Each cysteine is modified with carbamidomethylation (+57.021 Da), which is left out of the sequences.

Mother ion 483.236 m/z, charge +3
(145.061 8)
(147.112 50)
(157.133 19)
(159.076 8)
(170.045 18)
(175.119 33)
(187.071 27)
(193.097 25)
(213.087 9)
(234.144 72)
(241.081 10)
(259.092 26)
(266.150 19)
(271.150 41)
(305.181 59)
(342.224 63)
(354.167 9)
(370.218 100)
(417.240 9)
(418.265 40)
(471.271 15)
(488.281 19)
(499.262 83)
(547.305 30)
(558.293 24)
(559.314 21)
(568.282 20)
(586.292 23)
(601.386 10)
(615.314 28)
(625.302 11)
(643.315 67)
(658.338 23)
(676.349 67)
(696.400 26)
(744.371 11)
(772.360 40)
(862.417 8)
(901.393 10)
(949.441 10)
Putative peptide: RNVESGEEELASK
Match confidence: 0.99
Molecular formula: C58H98N18O25
Intensity explained: 75%
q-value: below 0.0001
Protein match: Serine/threonine-protein phosphatase PGAM5, mitochondrial (PGAM5, Q96HS1)
Protein positions: 76-88
Protein's organism: Homo sapiens
Observed mass: 1446.686 Da
Order not fixed by the main ion series: R1-N2
Labelled peaks: 145.061 = SG internal, 147.112 = y1, 159.076 = AS internal, 187.071 = GE internal, 234.144 = y2, 241.081 = EE-H2O internal, 259.092 = EE internal, 271.150 = b2, 305.181 = y3, 342.224 = a3, 370.218 = b3, 418.265 = y4, 499.262 = b4, 547.305 = y5, 568.282 = b5-H2O, 586.292 = b5, 625.302 = b6-H2O, 643.315 = b6, 658.338 = y6-H2O, 676.349 = y6, 772.360 = b7, 862.417 = y8, 901.393 = b8, 949.441 = y9

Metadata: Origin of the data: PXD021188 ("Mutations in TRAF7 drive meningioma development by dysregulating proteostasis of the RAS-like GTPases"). Sample origin: Homo sapiens. Experimental condition: material: primary meningeal cells; extract: tryptic digest, total proteome. The protease used was trypsin. MS instrument: Q Exactive HF.